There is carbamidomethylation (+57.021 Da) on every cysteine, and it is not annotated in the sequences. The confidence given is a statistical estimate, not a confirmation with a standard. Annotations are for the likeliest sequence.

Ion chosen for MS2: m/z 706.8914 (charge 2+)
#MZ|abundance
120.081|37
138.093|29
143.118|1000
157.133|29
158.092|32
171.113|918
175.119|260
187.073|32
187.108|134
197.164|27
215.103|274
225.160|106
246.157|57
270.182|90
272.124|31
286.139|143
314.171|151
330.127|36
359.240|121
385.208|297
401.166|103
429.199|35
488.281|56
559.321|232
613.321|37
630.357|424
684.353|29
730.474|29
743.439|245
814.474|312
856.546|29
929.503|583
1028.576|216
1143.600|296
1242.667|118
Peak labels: y1 +R at 175.119, y2 +A at 246.157, y3 +I at 359.240, y4 +E at 488.281, y5 +A at 559.321, y6 +A at 630.357, y7 +L at 743.439, y8 +A at 814.474, y9 +D at 929.503, y10 +V at 1028.576, y11 +D at 1143.600, y12 +V at 1242.667, b2 +AV at 171.113, b3 +V at 270.182, b4 +D at 385.208, y1-NH3 at 158.092, a2 at 143.118, internal DA at 187.073, internal VD-CO at 187.108, internal VD at 215.103, internal AAE at 272.124, internal VDA at 286.139, internal VVD at 314.171, internal DVD at 330.127, internal DVDA at 401.166, internal VDVD at 429.199
Shortlist:
  AVVDVDALAAEIAR (confidence 0.99)
PTMs: none | Elemental formula: C61H105N17O21 | Matched intensity: 95% | Cleavages seen: 12 of 13 | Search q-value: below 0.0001 | Observed mass: 1411.768 Da | Residues the ladder does not order: A1-V2

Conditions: Sample organism: Microbacterium sp. LEw-1055. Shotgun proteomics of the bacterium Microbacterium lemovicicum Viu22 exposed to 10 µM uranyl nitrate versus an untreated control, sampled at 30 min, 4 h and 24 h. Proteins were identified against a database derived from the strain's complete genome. Sample details: strain: Viu22. Proteins were cut into peptides with trypsin. Run on Q Exactive HF.